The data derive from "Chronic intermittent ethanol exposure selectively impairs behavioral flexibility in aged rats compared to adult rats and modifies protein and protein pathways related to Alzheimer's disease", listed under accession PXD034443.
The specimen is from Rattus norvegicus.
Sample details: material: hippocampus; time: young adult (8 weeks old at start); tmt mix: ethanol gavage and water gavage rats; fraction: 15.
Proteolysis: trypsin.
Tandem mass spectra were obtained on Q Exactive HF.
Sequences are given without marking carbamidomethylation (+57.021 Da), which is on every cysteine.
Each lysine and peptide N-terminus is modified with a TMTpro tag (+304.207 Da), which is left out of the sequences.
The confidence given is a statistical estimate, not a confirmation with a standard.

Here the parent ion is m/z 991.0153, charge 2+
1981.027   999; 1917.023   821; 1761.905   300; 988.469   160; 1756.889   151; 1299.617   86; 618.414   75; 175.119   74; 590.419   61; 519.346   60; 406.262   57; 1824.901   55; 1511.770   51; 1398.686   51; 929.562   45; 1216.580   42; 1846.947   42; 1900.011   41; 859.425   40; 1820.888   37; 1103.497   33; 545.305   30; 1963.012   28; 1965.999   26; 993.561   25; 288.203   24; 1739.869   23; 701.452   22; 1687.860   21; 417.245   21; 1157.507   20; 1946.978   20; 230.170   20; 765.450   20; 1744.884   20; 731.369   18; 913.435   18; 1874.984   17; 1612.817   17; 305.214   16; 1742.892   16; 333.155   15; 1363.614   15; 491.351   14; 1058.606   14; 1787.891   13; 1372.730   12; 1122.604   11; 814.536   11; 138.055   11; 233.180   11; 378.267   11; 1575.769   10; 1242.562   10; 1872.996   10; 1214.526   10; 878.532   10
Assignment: TLVM[Oxidation]LDEQGEQLER, very strong, 99%
Elemental formula: C77[13C]7H142N20[15N]2O30S; Error: +0.1 ppm; Intensity explained: 54%; Bond coverage: 11 of 13; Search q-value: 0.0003; Species: Rattus norvegicus; Neutral mass: 1980.016 Da
Assignments:
| m/z | ion |
|---|---|
| 175.119 | y1 |
| 305.214 | tag ion |
| 378.267 | a1 |
| 406.262 | b1 |
| 417.245 | y3 |
| 491.351 | a2 |
| 519.346 | b2 |
| 545.305 | y4 |
| 590.419 | a3 |
| 618.414 | b3 |
| 701.452 | b4-CH4SO |
| 731.369 | y6 |
| 765.450 | b4 |
| 814.536 | b5-CH4SO |
| 859.425 | y7 |
| 878.532 | b5 |
| 929.562 | b6-CH4SO |
| 988.469 | y8 |
| 993.561 | b6 |
| 1058.606 | b7-CH4SO |
| 1103.497 | y9 |
| 1122.604 | b7 |
| 1216.580 | y10 |
| 1299.617 | y11-CH4SO |
| 1363.614 | y11 |
| 1372.730 | b10-CH4SO |
| 1398.686 | y12-CH4SO |
| 1511.770 | y13-CH4SO |
| 1575.769 | y13 |
| 1981.027 | precursor |